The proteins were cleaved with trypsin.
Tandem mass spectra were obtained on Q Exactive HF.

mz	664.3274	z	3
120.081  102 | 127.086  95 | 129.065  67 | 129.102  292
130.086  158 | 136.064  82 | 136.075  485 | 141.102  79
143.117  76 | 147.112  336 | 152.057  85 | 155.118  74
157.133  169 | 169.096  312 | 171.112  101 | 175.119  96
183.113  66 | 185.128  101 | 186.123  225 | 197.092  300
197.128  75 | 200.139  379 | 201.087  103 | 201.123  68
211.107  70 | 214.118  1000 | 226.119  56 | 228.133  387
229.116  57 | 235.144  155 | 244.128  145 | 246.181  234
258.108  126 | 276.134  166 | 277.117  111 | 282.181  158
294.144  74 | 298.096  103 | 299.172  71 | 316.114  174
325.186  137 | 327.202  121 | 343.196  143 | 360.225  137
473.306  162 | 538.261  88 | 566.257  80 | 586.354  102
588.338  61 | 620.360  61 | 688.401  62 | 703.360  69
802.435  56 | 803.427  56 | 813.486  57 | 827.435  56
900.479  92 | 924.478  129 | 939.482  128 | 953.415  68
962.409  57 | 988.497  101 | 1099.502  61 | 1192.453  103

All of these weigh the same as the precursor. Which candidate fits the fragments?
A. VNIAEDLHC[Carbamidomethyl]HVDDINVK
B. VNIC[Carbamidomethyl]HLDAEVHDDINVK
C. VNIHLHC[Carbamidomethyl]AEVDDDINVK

Result: A, VNIAEDLHC[Carbamidomethyl]HVDDINVK.

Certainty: confident, 99%
Assigned peaks:
129.102	y1-H2O
130.086	y1-NH3
147.112	y1
186.123	a2
197.092	b2-NH3
214.118	b2
246.181	y2
299.172	internal NIA
316.114	internal AED
327.202	b3
343.196	y3-NH3
360.225	y3
473.306	y4
588.338	y5
703.360	y6
802.435	y7
939.482	y8
1099.502	y9